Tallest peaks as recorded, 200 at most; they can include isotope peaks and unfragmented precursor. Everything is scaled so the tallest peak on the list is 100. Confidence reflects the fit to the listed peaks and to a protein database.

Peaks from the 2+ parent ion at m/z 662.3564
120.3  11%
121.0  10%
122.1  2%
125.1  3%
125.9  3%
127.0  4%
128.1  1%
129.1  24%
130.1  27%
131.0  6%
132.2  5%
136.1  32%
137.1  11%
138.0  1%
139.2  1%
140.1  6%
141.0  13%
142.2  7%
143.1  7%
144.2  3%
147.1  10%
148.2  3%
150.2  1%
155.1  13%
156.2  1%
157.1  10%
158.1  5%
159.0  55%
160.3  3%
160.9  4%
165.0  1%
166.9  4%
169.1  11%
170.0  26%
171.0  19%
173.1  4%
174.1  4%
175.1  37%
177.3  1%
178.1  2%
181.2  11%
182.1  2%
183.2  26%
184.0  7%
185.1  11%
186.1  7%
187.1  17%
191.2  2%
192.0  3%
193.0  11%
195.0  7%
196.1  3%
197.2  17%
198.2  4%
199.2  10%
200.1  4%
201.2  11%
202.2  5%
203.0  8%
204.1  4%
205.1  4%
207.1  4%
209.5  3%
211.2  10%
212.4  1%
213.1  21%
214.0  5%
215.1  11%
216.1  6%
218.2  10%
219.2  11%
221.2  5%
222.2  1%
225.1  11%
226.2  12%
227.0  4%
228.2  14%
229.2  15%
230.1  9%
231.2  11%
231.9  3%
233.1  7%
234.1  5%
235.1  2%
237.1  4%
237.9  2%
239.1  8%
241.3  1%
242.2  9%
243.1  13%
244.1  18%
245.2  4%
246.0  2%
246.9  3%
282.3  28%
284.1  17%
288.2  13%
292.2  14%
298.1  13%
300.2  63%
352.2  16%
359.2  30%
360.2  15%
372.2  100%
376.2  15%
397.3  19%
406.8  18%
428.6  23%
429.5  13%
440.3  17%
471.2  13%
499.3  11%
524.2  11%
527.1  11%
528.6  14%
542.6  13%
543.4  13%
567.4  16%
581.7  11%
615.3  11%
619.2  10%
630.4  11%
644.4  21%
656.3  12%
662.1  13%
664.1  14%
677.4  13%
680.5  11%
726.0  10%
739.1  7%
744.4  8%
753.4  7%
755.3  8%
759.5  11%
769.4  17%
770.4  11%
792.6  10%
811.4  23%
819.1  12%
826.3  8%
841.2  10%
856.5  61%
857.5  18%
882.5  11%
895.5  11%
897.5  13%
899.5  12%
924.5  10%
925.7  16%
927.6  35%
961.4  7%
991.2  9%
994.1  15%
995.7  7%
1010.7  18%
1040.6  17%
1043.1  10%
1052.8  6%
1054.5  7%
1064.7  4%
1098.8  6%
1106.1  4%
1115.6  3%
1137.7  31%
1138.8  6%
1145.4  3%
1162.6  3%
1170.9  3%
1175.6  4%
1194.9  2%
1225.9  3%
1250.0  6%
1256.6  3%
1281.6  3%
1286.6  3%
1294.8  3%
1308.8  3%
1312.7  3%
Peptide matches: {"WPLAPDAVDALR": 0.99}
Elemental formula: C61H94N16O17
Theoretical neutral mass: 1322.6983 Da
Mass error: -0.0 ppm
Bond coverage: 9 of 11
Precursor neutral mass: 1322.698 Da
Residues the ladder does not order: A7-D9
Assignments:
* 157.1 = y1-H2O
* 175.1 = y1
* 284.1 = b2
* 288.2 = y2
* 359.2 = y3
* 397.3 = b3
* 440.3 = a4
* 644.4 = y6
* 759.5 = y7
* 856.5 = y8
* 857.5 = y8 isotope
* 927.6 = y9
* 1040.6 = y10
* 1137.7 = y11
* 1138.8 = y11 isotope

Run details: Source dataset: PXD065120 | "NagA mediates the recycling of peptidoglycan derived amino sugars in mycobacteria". The sample was sourced from Mycolicibacterium smegmatis. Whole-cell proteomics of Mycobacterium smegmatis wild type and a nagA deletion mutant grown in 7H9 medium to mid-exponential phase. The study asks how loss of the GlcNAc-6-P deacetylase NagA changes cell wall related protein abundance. The sample: material: whole cells; medium: Middlebrook 7H9; time: mid-exponential phase (OD600 0.8); genotype: nagA deletion mutant. Digested with trypsin. Measurements were performed with Orbitrap Fusion as the instrument. MS2 resolution: low (0.5 m/z tolerance).